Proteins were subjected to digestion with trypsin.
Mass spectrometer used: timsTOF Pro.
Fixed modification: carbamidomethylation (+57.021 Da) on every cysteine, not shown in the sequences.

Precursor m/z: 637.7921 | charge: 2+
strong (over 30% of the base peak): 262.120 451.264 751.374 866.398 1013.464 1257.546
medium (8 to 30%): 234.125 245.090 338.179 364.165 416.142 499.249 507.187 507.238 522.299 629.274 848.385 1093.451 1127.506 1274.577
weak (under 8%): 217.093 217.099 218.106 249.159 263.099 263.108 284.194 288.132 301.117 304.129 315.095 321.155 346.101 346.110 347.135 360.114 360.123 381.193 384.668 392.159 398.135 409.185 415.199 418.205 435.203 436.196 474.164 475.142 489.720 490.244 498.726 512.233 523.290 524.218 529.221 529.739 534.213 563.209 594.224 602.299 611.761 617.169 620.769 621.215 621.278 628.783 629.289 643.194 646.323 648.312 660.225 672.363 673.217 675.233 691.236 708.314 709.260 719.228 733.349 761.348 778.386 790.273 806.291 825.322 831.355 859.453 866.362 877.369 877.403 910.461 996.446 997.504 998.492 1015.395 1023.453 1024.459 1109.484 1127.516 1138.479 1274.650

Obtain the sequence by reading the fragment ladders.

The precursor is at m/z 637.7921, its charge is 2+, and its neutral mass is 1273.570 Da.

The y-ion series, read from the C-terminus, with a start of 19.018 (water plus a proton):
y2 338.179: +319.161 = tentatively R + Y, order unknown
y3 451.264: +113.085 = L/I
y4 522.299: +71.035 = A
y6 751.374: +229.075 = tentatively D + N, order unknown
y7 866.398: +115.024 = D
y8 1013.464: +147.066 = F
y9 1127.516: +114.052 = N
Subtracting the last y ion from MH+: 147.06 = F

We read the b series from the N-terminus, starting from a proton (1.007):
b2 262.120: +261.113 = tentatively F + N, order unknown
b3 409.185: +147.065 = F
b4 524.218: +115.033 = D

Result: FNFD[gap 229.075]AL[gap 319.161], incomplete where a mass is shown. I and L are not distinguished.

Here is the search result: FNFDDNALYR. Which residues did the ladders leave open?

DN weighs 229.070, for the gap of 229.075.
YR weighs 319.164, for the gap of 319.161.
Calculated mass 1273.573 Da; observed 1273.570 Da.

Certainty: 0.99
Assigned peaks:
234.125  a2
245.090  b2-NH3
262.120  b2
263.099  internal FD
321.155  y2-NH3
338.179  y2
381.193  a3
392.159  b3-NH3
409.185  b3
416.142  internal DDNA
451.264  y3
498.726  y8-NH3^2
507.187  b4-NH3
507.238  y8^2
522.299  y4
524.218  b4
628.783  precursor-H2O^2
629.274  precursor-NH3^2
733.349  y6-H2O
751.374  y6
848.385  y7-H2O
866.398  y7
996.446  y8-NH3
1013.464  y8
1109.484  y9-H2O
1127.516  y9
1274.577  precursor